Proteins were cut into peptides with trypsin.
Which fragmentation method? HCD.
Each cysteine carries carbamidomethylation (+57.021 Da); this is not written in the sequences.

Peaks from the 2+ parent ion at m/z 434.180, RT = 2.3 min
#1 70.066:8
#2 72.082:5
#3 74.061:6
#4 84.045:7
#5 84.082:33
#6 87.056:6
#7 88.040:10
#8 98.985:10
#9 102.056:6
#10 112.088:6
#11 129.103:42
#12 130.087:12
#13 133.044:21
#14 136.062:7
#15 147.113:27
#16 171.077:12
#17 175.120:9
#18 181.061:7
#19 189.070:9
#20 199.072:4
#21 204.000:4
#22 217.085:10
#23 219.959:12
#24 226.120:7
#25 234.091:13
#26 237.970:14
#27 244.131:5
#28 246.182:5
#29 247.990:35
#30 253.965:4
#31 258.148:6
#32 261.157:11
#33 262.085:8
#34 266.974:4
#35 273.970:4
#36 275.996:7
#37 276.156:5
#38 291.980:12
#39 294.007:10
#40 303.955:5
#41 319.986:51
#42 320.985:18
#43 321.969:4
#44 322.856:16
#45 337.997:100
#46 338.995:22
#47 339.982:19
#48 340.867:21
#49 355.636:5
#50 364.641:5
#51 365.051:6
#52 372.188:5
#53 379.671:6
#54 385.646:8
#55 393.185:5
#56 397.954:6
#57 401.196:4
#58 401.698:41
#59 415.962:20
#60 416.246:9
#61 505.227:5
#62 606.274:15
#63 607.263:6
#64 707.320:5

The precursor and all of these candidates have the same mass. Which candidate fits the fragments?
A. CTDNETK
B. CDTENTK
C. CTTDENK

The peptide is CTTDENK (C).

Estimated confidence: very strong
Labelled peaks: 147.113 y1, 261.157 y2, 505.227 y4, 606.274 y5, 707.320 y6, 262.085 b2, 129.103 y1-H2O, 130.087 y1-NH3, 244.131 y2-NH3, 372.188 y3-H2O, 133.044 a1, 234.091 a2, 74.061 Imm-T, 84.045 Imm-E-H2O, 84.082 Imm-K-NH3, 87.056 Imm-N, 88.040 Imm-D, 102.056 Imm-E